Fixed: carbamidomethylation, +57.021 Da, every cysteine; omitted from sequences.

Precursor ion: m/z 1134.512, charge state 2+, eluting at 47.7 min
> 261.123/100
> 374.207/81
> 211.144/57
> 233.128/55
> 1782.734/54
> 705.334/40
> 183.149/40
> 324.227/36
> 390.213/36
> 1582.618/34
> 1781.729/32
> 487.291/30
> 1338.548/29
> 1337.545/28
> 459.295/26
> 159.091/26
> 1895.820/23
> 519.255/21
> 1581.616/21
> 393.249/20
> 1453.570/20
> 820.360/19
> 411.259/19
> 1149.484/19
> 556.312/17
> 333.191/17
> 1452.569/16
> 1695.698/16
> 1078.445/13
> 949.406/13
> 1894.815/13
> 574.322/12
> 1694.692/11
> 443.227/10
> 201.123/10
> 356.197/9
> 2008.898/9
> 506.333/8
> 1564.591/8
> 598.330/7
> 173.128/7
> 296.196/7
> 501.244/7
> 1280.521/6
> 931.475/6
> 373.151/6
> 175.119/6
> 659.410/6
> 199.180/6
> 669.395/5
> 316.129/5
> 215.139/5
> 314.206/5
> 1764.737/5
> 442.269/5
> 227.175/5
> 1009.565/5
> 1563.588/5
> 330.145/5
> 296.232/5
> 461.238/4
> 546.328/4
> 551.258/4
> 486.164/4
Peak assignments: y2 = 333.191, y3 = 390.213, y4 = 519.255, y5 = 705.334, y6 = 820.360, y7 = 949.406, y8 = 1078.445, y9 = 1149.484, y10 = 1280.521, y11 = 1337.545, y12 = 1452.569, y13 = 1581.616, y14 = 1694.692, y15 = 1781.729, y16 = 1894.815, b2 = 261.123, b3 = 374.207, b4 = 487.291, b5 = 574.322, b8 = 931.475, y4-H2O = 501.244, y13-NH3 = 1564.591, b3-H2O = 356.197, b5-H2O = 556.312, b6-H2O = 669.395, a2 = 233.128, a4 = 459.295, a5 = 546.328, int. IS-CO = 173.128, int. PI-CO = 183.149, int. II-CO = 199.180, int. IS = 201.123, int. PI = 211.144, int. II = 227.175, int. IIS-H2O = 296.196, int. IIS = 314.206, int. WE = 316.129, int. PII = 324.227, int. WEG = 373.151, int. PIIS = 411.259, immonium W = 159.091, y11 M+1 = 1338.548, y12 M+1 = 1453.570, y13 M+1 = 1582.618, y14 M+1 = 1695.698, y15 M+1 = 1782.734, y16 M+1 = 1895.820
Best candidate: YPIISIEDGMAEEDWEGWK
Confidence in the match: 99%
Other possibilities: none
Modified residues: none | Bonds covered: 16 of 18 | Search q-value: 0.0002 | From protein: Enolase (eno, F4LQU7) | Location: 279-297 | Residues whose order the peaks leave open: Y1-P2, W18-K19

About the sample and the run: Recorded for this sample: organism: SEM1b microbial consortium (Ruminiclostridium thermocellum, Coprothermobacter proteolyticus, Methanothermobacter thermautotrophicus and others); material: cells from culture; medium: spruce cellulose medium; time: 18 h. Enzymatic digestion was performed using trypsin. The mass spectrometer used was Q Exactive, with HCD as the fragmentation method.